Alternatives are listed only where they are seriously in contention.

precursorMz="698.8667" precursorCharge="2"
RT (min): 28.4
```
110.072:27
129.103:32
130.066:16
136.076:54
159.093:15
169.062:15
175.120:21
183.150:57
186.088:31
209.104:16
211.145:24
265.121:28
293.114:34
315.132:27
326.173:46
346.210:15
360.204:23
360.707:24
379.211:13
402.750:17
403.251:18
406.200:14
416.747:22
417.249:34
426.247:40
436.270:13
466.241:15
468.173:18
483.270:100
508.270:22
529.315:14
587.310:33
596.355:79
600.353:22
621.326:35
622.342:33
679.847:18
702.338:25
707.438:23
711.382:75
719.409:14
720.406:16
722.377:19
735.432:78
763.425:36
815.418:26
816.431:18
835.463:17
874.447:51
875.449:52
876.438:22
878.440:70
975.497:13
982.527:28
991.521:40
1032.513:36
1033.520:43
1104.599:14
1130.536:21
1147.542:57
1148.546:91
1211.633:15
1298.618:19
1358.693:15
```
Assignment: EYLLDYASPAVR
How sure: 99%
Mods: none
Formula: C64H97N15O20
Calculated mass: 1395.7034 Da
Error: +11.0 ppm
Cleavages seen: 6 of 11
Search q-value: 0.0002
Taxon: Acididesulfobacillus acetoxydans
Neutral mass: 1395.719 Da
Residues whose order the peaks leave open: E1-Y2, D5-Y6, S8-V11
Labelled peaks:
- 136.076: immonium Y
- 175.120: y1
- 265.121: a2
- 293.114: b2
- 406.200: b3
- 529.315: y5
- 600.353: y6
- 878.440: y8
- 991.521: y9
- 1104.599: y10
Likely co-fragmented peptide: KVHAWIPIDGTYDLGPGPR (3+, m/z 698.04): y4 426.247, b4 436.270, y5 483.270, y6 596.355, y7 711.382, b6 735.432, y8 874.447, y9 975.497, y10 1032.513, y11 1147.542

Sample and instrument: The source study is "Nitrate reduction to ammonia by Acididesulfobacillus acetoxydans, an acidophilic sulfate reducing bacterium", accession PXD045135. The sample is from Acididesulfobacillus acetoxydans. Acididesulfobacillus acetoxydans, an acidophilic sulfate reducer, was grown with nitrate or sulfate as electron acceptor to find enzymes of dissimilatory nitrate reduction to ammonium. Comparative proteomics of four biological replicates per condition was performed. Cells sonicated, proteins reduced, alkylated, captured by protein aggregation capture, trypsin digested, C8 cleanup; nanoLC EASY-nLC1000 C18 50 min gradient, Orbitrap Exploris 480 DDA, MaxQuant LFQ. Cleaved with trypsin. Peptides were fragmented with HCD and the spectra were recorded on Orbitrap Exploris 480.